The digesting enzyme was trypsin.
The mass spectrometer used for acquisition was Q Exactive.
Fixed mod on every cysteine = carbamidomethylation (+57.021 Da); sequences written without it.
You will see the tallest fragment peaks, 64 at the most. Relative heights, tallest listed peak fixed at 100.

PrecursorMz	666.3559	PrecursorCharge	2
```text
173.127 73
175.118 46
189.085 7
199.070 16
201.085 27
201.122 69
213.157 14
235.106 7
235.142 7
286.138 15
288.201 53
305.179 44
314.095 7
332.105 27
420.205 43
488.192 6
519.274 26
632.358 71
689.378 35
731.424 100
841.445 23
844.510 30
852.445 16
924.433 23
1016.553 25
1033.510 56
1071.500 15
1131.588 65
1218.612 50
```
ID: LSDGDIVLVDGTK (very high)
Modified residues: none | Precursor mass error: -0.6 ppm | Explained intensity: 63% | Measured neutral mass: 1330.697 Da | Specificity: one end was not made by the enzyme
Assignments:
```text
173.127 73 [a2]
175.118 46 [?]
189.085 7 [?]
199.070 16 [?]
201.085 27 [?]
201.122 69 [b2]
213.157 14 [internal IV]
235.106 7 [?]
235.142 7 [?]
286.138 15 [internal GDI]
288.201 53 [?]
305.179 44 [y3]
314.095 7 [?]
332.105 27 [?]
420.205 43 [y4]
488.192 6 [b5]
519.274 26 [y5]
632.358 71 [y6]
689.378 35 [?]
731.424 100 [y7]
841.445 23 [?]
844.510 30 [y8]
852.445 16 [?]
924.433 23 [?]
1016.553 25 [y10]
1033.510 56 [?]
1071.500 15 [?]
1131.588 65 [y11]
1218.612 50 [y12]
```